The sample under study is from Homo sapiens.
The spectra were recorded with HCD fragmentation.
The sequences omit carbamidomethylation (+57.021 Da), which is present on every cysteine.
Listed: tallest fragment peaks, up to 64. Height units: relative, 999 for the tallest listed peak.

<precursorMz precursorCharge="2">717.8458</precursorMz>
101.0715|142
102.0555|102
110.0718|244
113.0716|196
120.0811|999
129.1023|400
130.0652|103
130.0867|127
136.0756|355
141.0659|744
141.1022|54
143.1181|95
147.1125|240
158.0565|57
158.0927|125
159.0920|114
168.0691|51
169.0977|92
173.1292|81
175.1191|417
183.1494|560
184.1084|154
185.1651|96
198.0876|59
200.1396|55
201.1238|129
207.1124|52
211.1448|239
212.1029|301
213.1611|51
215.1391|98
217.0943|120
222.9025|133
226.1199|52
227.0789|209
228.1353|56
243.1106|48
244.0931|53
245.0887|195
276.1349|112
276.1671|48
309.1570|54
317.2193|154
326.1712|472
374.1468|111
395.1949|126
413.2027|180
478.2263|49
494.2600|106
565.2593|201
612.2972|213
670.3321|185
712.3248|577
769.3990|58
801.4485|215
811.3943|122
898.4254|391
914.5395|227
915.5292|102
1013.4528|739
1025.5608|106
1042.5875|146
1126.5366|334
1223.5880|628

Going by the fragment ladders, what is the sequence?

Precursor m/z 717.8458 at 2+ works out to 1433.677 Da neutral mass.

y series, reading in from the C-terminus, initial value water plus a proton (19.018):
y1 175.1191: +156.1013 = R
y ion 478.2263: +303.1072 = an unresolved gap
y ion 565.2593: +87.0330 = S
y ion 712.3248: +147.0655 = F
y ion 811.3943: +99.0695 = V
y ion 898.4254: +87.0311 = S
y ion 1013.4528: +115.0274 = D
y ion 1126.5366: +113.0838 = L/I
y ion 1223.5880: +97.0514 = P
Subtracting the last y ion from MH+: 211.10 = possibly N + P (order not shown)

b ions: N-terminus first, starting mass one proton (1.007):
b1 141.0659: +140.0586 = P with the terminal +43.01
b2 212.1029: +71.0370 = A
b3 309.1570: +97.0541 = P

These steps get as far as (carb)-PAPLDSVFS<gap 303.1072>R, leaving the gaps open. Each L may be isoleucine.

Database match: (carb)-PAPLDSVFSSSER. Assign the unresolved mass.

SSE weighs 303.107, for the gap of 303.1072.
The peptide's calculated mass is 1433.679 Da.

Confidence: 99%
Peak labels: 175.1191 (y_1), 478.2263 (y_4), 565.2593 (y_5), 712.3248 (y_6), 811.3943 (y_7), 898.4254 (y_8), 1013.4528 (y_9), 1126.5366 (y_10), 1223.5880 (y_11), 612.2972 (y_11++), 141.0659 (b_1), 212.1029 (b_2), 309.1570 (b_3), 158.0927 (y_1-NH3), 113.0716 (a_1), 184.1084 (a_2), 141.1022 (int. AP-CO), 169.0977 (int. AP), 183.1494 (int. PL-CO), 211.1448 (int. PL), 326.1712 (int. PLD), 413.2027 (int. PLDS), 102.0555 (Imm-E), 120.0811 (Imm-F)